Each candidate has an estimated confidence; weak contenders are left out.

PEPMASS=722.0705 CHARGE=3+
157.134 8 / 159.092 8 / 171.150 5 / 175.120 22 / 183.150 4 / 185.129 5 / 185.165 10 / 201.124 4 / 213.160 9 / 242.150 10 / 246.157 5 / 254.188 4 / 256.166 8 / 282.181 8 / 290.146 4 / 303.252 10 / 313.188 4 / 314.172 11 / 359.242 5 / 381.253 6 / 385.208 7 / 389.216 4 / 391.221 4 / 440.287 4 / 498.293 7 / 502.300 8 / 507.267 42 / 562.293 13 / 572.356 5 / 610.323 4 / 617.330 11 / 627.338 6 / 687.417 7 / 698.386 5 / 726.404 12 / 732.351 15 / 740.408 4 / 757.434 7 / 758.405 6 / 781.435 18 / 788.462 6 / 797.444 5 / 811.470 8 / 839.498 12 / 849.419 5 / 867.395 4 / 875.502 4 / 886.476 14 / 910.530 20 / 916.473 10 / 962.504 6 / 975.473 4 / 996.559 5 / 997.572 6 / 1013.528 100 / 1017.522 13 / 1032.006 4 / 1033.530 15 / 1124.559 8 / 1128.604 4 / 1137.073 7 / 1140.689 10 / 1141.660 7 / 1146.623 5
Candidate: VLEAK[Propionyl]ELALQPK[Propionyl]DDIVDR (0.85)
Modified residues: propionylation on K5 and propionylation on K12 | Calculated monoisotopic mass: 2163.1787 Da | Error: +5.1 ppm | Matched intensity: 60% | Bonds covered: 12 of 17 | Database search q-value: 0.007 | From protein: Glycine--tRNA ligase (GARS1, P41250) | Position in protein: 104-121 | Organism: Homo sapiens | Neutral mass: 2163.190 Da
Annotated peaks:
175.120: y1 +R
290.146: y2 +D
389.216: y3 +V
502.300: y4 +I
617.330: y5 +D
732.351: y6 +D
916.473: y7 +K[Propionyl]
1013.528: y8 +P
507.267: y8^2
213.160: b2 +VL
726.404: b6
839.498: b7 +L
910.530: b8 +A
1124.559: y9-NH3
562.293: y9-H2O^2
185.165: a2
157.134: int(LA-CO)
185.129: int(LA)
242.150: int(LQ)
254.188: int(PK[Propionyl]-CO)
256.166: int(AK[Propionyl])
282.181: int(PK[Propionyl])
313.188: int(ALQ)
314.172: int(K[Propionyl]E)
385.208: int(EAK[Propionyl])
498.293: int(LEAK[Propionyl])

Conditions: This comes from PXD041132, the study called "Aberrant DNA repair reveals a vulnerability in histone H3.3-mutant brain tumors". Source species: Homo sapiens. Sample details: strain: U2OS; material: cells (histone gel bands from total extract). Proteolytic enzyme: trypsin. Fragment spectra were generated by HCD and measured on Q Exactive HF.